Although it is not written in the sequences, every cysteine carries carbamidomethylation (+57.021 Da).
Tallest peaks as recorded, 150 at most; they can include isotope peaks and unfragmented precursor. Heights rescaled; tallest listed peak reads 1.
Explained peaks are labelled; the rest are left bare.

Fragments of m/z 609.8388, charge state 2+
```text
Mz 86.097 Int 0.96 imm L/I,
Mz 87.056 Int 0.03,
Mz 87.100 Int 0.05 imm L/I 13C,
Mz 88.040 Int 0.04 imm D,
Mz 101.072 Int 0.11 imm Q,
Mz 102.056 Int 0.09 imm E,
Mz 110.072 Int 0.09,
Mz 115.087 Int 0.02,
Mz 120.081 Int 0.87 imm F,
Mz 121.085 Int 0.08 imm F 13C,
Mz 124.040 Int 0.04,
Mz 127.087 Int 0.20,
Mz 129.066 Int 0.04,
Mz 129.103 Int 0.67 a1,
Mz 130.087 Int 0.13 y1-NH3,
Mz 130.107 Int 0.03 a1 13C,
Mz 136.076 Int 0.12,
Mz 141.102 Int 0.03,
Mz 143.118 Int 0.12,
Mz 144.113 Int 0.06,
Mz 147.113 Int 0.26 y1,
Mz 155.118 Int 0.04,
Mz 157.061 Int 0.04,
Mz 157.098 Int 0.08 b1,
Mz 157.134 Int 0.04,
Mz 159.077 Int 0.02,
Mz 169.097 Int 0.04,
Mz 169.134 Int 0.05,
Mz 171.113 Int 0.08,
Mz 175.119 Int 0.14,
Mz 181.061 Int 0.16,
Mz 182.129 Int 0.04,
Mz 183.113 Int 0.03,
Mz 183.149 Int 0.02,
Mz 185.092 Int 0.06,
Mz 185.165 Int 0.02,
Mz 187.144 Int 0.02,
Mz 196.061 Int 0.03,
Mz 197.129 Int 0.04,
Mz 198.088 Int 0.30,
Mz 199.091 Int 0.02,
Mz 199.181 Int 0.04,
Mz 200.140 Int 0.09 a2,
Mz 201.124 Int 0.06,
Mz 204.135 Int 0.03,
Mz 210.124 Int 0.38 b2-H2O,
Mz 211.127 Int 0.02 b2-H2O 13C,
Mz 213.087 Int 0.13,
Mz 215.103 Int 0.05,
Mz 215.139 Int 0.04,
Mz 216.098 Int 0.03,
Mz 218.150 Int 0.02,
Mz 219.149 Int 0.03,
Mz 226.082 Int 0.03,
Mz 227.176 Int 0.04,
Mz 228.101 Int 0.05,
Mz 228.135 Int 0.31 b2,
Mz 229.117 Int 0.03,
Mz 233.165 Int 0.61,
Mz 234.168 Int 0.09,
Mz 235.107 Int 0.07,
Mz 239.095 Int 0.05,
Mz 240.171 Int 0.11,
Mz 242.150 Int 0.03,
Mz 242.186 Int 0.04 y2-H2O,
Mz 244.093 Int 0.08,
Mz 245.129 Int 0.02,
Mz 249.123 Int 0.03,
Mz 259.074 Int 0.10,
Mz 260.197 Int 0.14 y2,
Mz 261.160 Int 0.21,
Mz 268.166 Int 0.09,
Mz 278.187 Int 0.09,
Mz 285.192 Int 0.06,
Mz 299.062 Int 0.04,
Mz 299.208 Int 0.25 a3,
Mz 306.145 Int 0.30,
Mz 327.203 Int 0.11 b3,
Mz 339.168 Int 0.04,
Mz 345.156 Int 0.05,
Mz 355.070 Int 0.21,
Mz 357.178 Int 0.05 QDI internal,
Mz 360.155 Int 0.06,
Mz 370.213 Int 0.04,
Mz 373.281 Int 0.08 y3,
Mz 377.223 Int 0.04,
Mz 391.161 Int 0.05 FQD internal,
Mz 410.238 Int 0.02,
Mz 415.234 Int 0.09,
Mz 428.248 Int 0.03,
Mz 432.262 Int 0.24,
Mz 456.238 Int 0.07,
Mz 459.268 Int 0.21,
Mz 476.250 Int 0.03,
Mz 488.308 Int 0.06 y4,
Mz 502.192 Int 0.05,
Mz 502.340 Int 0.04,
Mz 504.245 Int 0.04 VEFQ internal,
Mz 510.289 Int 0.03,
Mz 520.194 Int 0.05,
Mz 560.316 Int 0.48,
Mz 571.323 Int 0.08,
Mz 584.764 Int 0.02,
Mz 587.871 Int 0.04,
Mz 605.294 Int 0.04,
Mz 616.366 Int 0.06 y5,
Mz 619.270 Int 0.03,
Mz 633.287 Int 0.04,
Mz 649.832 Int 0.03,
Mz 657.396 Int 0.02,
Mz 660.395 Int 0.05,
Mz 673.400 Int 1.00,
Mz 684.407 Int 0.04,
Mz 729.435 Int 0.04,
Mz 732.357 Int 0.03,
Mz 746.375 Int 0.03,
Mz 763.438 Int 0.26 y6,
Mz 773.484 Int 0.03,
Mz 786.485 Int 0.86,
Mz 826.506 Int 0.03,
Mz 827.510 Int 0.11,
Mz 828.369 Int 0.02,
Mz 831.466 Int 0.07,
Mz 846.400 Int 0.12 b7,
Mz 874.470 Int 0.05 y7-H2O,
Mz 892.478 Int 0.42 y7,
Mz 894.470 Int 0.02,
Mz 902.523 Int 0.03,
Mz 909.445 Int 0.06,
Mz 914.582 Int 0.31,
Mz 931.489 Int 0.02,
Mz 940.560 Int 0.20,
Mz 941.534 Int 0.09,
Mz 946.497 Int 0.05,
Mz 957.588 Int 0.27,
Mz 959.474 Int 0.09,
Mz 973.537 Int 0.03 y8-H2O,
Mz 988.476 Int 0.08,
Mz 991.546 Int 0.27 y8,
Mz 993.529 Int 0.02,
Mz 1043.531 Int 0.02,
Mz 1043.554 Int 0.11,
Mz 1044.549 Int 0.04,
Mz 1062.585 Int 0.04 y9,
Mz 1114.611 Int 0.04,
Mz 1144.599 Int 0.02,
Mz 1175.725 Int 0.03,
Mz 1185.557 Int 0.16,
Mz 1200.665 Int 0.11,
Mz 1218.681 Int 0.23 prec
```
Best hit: (fo)-KAVEFQDILK (60%); alternatively K(fo)AVEFQDILK (30%)
These differ only in where the modification sits.

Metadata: The material is from Enterobacter cloacae. Enzyme used for proteolysis: trypsin. The instrument was Q Exactive Plus. Fragments with a clear isotope pattern were recalculated as singly charged ions.